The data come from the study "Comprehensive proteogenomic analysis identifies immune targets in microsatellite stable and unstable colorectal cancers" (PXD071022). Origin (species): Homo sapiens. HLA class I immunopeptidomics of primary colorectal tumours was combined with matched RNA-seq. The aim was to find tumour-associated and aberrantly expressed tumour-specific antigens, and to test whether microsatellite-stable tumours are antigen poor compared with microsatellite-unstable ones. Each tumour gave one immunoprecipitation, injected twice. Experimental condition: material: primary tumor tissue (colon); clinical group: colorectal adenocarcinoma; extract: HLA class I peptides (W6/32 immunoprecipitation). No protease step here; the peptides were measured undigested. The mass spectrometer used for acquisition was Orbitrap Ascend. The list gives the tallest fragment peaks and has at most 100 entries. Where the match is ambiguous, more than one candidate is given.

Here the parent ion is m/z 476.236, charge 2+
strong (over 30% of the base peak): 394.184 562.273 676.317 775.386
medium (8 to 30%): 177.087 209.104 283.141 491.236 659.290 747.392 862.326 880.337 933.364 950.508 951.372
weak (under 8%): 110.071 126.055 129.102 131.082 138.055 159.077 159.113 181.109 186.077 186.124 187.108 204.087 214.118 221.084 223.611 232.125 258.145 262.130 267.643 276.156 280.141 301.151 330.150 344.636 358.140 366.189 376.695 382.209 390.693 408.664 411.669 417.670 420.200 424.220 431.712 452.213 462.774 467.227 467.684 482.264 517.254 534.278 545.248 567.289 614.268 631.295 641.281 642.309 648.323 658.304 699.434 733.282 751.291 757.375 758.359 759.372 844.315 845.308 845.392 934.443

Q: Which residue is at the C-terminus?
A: Alanine (A).

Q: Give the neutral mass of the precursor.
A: 950.457 Da, calculated as (m/z − 1.00728) × 2.

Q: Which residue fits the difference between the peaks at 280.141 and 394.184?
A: A difference of 114.043 is observed; it matches asparagine (N), residue mass 114.043.

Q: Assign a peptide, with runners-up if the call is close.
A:
* HAANPANVSA: very high

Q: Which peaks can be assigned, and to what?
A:
  676.317 b7
  394.184 b4
  562.273 b6
  775.386 b8
  177.087 y2
  491.236 b5
  747.392 a8
  209.104 b2
  283.141 ANP internal
  659.290 b7-NH3
  845.392 b9-NH3
  187.108 VS internal
  186.124 NV-CO internal
  110.071 imm. H
  330.150 b7-NH3(2+)
  545.248 b6-NH3
  214.118 NV internal
  648.323 a7
  301.151 NVS internal
  262.130 b3-H2O
  159.077 y2-H2O
  366.189 a4
  431.712 b9(2+)
  280.141 b3
  276.156 y3
  534.278 a6
  658.304 b7-H2O
  159.113 VS-CO internal
  181.109 a2
  758.359 b8-NH3
  467.227 precursor-H2O(2+)
  382.209 PANV internal
  258.145 y3-H2O
  757.375 b8-H2O

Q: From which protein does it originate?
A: Histone-lysine N-methyltransferase, H3 lysine-36 specific (NSD1, Q96L73), residues 1644 to 1653.

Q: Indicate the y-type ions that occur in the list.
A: y2 and y3.